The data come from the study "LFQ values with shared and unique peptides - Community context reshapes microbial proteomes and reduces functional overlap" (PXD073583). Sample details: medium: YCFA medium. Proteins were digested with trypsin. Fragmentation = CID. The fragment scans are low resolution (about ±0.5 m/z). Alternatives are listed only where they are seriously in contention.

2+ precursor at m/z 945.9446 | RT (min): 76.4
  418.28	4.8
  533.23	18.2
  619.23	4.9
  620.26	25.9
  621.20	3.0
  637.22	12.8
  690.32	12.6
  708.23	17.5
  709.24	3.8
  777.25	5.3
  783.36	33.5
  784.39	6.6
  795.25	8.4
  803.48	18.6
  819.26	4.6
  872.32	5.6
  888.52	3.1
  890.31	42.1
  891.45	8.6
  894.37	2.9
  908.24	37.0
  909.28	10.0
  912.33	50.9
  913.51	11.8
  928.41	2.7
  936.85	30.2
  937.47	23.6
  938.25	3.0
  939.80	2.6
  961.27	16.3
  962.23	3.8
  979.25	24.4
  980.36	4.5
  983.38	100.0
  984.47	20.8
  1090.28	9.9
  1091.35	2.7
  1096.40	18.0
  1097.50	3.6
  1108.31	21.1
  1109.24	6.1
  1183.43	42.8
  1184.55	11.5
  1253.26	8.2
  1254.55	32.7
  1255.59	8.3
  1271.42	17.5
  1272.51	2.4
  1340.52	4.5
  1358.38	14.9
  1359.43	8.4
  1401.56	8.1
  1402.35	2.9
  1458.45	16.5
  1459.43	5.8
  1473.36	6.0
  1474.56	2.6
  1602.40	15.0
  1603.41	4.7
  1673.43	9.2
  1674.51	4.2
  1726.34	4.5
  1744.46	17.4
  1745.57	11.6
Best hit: DGLFGFASIAEYSDEAAK
Assignment confidence: secure, 99%
PTMs: none
Molecular formula: C85H123N19O30
Share of listed intensity explained: 93%
Bond coverage: 16 of 17
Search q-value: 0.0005
Source protein: TldD protein (SAMN02745229_01034, A0A1M5WJA1)
Position in protein: 56-73
Stretches of unproven order: G2-L3
Identified fragments: 418.28 (y4), 533.23 (y5), 619.23 (b6-H2O), 620.26 (y6), 621.20 (y6 M+1), 637.22 (b6), 690.32 (b7-H2O), 708.23 (b7), 709.24 (b7 M+1), 777.25 (b8-H2O), 783.36 (y7), 784.39 (y7 M+1), 795.25 (b8), 803.48 (y15++), 888.52 (y17++), 890.31 (b9-H2O), 891.45 (b9-H2O M+1), 894.37 (y8-H2O), 908.24 (b9), 909.28 (b9 M+1), 912.33 (y8), 913.51 (y8 M+1), 936.85 (parent-H2O++), 961.27 (b10-H2O), 962.23 (b10-H2O M+1), 979.25 (b10), 980.36 (b10 M+1), 983.38 (y9), 984.47 (y9 M+1), 1090.28 (b11-H2O), 1091.35 (b11-H2O M+1), 1096.40 (y10), 1097.50 (y10 M+1), 1108.31 (b11), 1109.24 (b11 M+1), 1183.43 (y11), 1184.55 (y11 M+1), 1254.55 (y12), 1255.59 (y12 M+1), 1271.42 (b12), 1272.51 (b12 M+1), 1340.52 (b13-H2O), 1358.38 (b13), 1359.43 (b13 M+1), 1401.56 (y13), 1458.45 (y14), 1459.43 (y14 M+1), 1473.36 (b14), 1602.40 (b15), 1603.41 (b15 M+1), 1673.43 (b16), 1674.51 (b16 M+1), 1744.46 (b17), 1745.57 (b17 M+1)